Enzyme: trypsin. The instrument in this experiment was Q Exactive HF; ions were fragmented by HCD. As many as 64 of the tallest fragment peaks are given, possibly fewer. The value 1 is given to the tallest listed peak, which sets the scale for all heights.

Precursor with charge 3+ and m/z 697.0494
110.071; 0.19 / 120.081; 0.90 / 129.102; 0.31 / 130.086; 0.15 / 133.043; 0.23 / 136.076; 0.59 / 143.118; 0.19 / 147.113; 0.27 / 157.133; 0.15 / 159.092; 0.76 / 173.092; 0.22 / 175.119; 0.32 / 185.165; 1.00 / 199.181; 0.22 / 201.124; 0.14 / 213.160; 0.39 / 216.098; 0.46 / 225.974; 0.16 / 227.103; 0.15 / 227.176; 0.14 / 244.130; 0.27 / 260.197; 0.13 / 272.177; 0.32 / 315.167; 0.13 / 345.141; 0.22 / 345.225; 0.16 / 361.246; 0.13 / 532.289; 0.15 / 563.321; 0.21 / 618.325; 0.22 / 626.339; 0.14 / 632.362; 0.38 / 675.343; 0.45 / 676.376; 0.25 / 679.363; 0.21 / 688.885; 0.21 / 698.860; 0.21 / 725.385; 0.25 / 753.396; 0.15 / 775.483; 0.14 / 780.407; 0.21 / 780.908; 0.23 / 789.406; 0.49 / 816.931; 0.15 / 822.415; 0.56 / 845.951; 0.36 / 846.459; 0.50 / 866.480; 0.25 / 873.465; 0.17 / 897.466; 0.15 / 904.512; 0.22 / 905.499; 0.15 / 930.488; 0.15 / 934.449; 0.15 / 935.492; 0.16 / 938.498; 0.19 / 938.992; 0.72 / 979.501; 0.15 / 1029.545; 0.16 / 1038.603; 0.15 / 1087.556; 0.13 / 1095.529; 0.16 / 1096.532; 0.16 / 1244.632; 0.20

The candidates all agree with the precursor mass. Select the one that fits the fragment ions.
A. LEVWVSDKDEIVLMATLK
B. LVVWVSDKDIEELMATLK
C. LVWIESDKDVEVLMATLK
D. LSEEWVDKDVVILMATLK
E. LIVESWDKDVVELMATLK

Answer: C

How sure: 99%
Annotation: 147.113 is y(1) +K | 260.197 is y(2) +L | 361.246 is y(3) +T | 563.321 is y(5) +MA | 775.483 is y(7) +VL | 904.512 is y(8) +E | 789.406 is y(14)^2+ | 845.951 is y(15)^2+ +I | 938.992 is y(16)^2+ +W | 213.160 is b(2) +LV | 129.102 is y(1)-H2O | 130.086 is y(1)-NH3 | 780.407 is y(14)-H2O^2+ | 780.908 is y(14)-NH3^2+ | 930.488 is y(16)-NH3^2+ | 698.860 is b(12)-NH3^2+ | 185.165 is a(2) | 159.092 is immonium W | 846.459 is y(15)^2+ 13C